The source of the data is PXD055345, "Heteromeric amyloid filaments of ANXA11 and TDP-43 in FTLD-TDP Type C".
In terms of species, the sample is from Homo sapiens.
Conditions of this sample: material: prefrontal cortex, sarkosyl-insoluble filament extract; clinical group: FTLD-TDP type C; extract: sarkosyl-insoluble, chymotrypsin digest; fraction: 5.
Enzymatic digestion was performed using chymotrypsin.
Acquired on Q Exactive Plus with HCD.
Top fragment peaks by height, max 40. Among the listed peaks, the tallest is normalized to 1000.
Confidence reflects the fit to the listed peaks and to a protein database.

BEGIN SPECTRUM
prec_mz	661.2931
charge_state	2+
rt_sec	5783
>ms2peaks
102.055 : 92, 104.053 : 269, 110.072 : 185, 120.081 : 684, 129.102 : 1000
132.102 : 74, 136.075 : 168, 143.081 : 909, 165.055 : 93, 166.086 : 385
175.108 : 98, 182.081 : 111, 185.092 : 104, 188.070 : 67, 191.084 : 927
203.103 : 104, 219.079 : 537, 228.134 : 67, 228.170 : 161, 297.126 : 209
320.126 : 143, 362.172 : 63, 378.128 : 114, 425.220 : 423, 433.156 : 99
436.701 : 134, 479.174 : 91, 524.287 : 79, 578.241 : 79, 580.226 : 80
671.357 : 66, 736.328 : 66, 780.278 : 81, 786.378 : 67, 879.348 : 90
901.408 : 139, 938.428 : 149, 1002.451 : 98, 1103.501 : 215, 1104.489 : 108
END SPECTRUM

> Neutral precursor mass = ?
With 1.00728 as the proton mass, (m/z − 1.00728) × 2 = 1320.572 Da.

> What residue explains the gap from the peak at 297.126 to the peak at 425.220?
The peaks are 128.094 apart, matching lysine (K) with residue mass 128.095.

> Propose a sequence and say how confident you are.
SMTTDDFVKMF - 0.99

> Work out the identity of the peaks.
166.086 -> y1 | 297.126 -> y2 | 425.220 -> y3 | 524.287 -> y4 | 671.357 -> y5 | 786.378 -> y6 | 901.408 -> y7 | 1002.451 -> y8 | 1103.501 -> y9 | 219.079 -> b2 | 320.126 -> b3 | 780.278 -> b7-H2O | 879.348 -> b8-H2O | 191.084 -> a2 | 175.108 -> internal-TT-CO | 185.092 -> internal-TT-H2O | 203.103 -> internal-TT | 228.170 -> internal-VK | 362.172 -> internal-DFV | 378.128 -> internal-DDF | 433.156 -> internal-TTDD | 479.174 -> internal-TDDF | 104.053 -> imm(M) | 120.081 -> imm(F)

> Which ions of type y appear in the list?
y1, y2, y3, y4, y5, y6, y7, y8 and y9.